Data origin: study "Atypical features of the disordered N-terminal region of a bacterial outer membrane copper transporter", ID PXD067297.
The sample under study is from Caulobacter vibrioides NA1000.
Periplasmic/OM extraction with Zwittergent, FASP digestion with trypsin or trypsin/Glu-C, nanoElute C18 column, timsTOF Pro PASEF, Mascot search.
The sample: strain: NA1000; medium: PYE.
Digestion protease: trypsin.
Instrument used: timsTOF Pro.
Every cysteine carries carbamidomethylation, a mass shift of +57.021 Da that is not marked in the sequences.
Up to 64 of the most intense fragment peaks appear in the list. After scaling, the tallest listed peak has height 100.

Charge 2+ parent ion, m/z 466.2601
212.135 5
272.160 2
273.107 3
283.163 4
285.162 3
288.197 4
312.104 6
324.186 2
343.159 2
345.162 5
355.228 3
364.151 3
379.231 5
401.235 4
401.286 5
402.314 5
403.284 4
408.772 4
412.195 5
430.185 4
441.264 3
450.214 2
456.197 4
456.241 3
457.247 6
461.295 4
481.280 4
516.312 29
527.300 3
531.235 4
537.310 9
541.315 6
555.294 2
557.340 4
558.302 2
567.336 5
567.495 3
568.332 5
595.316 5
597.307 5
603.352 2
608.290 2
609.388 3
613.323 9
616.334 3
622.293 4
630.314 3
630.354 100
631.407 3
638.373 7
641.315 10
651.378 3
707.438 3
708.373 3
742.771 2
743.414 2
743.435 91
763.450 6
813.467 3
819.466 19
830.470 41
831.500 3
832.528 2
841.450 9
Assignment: TSINDLLR (0.99)
Chemical formula: C39H70N12O14 | Calculated mass: 930.5134 Da | Intensity explained: 55% | Backbone bonds with an ion: 5 of 7 | Observed mass: 930.506 Da | Residues the ladder does not order: L6-R8
Interpreted peaks: {"int IND": 343.16, "y3": 401.29, "int INDL": 456.24, "y4": 516.31, "b5": 531.24, "y5-NH3": 613.32, "y5": 630.35, "y6": 743.44, "y7": 830.47}